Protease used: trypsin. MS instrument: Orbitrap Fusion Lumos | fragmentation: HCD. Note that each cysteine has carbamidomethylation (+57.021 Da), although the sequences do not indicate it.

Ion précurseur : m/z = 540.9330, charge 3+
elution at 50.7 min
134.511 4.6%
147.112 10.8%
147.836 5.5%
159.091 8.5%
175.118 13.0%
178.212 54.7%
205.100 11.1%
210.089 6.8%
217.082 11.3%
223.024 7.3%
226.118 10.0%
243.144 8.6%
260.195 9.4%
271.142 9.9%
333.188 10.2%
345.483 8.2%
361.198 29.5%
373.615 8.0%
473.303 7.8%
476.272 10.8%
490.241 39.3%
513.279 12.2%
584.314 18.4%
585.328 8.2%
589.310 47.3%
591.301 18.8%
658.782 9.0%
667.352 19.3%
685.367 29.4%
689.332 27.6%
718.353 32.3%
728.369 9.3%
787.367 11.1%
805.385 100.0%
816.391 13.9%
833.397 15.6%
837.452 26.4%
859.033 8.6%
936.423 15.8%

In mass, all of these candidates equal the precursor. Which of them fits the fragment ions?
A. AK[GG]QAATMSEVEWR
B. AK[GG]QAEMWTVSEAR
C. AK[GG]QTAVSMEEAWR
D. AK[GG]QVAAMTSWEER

A: AK[GG]QAATMSEVEWR. b and y ions that find a matching peak: 10 for A, 3 for B, 2 for C and 1 for D.

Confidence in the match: 99%
Interpreted peaks: 159.091: imm W, 175.118: y1+, 217.082: internal SE, 271.142: internal QAA, 361.198: y2+, 490.241: y3+, 513.279: b4+, 584.314: b5+, 589.310: y4+, 667.352: b6-H2O+, 685.367: b6+, 718.353: y5+, 787.367: y6-H2O+, 805.385: y6+, 936.423: y7+